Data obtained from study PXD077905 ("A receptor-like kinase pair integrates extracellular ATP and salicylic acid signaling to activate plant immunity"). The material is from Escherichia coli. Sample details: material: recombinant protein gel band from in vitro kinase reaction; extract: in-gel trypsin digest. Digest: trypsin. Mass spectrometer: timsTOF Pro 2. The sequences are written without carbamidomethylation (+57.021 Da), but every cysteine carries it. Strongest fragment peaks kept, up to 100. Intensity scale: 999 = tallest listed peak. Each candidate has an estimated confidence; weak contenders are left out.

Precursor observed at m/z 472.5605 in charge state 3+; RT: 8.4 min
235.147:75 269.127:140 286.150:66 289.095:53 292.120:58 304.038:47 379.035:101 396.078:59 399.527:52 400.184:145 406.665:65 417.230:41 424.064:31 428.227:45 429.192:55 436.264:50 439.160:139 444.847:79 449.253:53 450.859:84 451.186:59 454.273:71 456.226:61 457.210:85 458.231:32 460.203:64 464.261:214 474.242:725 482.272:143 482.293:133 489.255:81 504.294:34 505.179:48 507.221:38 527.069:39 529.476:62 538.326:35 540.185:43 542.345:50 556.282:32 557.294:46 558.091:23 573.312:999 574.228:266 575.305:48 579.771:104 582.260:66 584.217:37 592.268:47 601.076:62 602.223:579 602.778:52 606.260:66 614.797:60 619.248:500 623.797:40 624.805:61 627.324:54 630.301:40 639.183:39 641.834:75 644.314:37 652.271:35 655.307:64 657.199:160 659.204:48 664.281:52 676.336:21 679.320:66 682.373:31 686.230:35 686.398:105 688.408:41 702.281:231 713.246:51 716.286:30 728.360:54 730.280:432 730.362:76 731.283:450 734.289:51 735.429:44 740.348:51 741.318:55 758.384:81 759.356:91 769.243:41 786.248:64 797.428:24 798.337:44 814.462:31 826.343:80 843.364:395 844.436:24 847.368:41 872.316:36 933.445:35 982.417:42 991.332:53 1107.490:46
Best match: GHEDYQIVGNQR
Est. probability: 0.90
Molecular formula: C59H90N20O21
Theoretical neutral mass: 1414.6589 Da
Share of listed intensity explained: 44%
From protein: UDP-N-acetylmuramoyl-L-alanyl-D-glutamate--2,6-diaminopimelate ligase (murE, Q8X9Z2)
Taxon: Escherichia coli
Peak assignments: 286.150: y2-17, 439.160: b4, 457.210: y4-17, 474.242: y4, 489.255: y8^2, 556.282: y5-17, 573.312: y5, 574.228: a5, 584.217: b5-18, 602.223: b5, 602.778: y10-17^2, 686.398: y6, 702.281: a6, 713.246: b6-17, 730.280: b6, 797.428: y7-17, 814.462: y7, 826.343: b7-17, 843.364: b7, 982.417: b9-17